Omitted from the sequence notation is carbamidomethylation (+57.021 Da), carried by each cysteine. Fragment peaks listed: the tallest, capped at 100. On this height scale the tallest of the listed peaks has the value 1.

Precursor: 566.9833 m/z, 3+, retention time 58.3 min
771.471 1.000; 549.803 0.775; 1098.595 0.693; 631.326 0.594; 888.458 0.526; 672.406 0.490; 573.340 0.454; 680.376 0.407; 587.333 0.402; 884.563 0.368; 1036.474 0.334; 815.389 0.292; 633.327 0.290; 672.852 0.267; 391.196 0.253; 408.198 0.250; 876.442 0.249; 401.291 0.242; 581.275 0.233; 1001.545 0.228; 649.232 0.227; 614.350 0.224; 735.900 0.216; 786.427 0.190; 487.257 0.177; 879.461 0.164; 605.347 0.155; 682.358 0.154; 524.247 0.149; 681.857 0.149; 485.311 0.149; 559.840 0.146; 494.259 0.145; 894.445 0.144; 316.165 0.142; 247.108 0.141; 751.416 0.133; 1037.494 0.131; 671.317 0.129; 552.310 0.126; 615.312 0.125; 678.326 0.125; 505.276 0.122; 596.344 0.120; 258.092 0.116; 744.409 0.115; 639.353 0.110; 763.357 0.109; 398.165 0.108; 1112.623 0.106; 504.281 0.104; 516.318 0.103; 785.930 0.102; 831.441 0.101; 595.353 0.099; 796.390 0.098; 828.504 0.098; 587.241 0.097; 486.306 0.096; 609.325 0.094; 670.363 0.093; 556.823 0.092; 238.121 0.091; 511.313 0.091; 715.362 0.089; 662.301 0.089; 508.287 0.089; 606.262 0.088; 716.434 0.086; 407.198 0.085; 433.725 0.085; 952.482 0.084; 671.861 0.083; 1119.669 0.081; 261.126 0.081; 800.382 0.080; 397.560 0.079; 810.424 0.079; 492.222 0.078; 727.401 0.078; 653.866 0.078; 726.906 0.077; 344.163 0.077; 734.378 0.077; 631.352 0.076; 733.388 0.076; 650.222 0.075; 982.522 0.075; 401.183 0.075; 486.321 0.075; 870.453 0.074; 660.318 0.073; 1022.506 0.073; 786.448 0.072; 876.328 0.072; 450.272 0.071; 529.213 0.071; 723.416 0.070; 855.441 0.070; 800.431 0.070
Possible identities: {"VFLNNPDALKPAFPR": "90%"}
Theoretical neutral mass: 1697.9253 Da | Precursor mass error: +1.6 ppm | Matched intensity: 9% | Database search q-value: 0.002 | Neutral mass: 1697.928 Da | Residues the ladder does not order: N4-D7, L9-K10, A12-R15
Identified fragments:
587.33,y5
828.50,y7
450.27,y8 2+
670.36,y12 2+
726.91,y13 2+
800.43,y14 2+
800.38,b7
1112.62,b10
556.82,b10 2+
605.35,b11 2+
596.34,b11-H2O 2+
727.40,y13 2+ M+1

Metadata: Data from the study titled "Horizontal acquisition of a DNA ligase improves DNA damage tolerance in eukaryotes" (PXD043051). Biological source: Adineta vaga. Conditions of this sample: material: whole animal soluble protein extract. The enzyme used for digestion was trypsin. Data were collected on timsTOF Pro.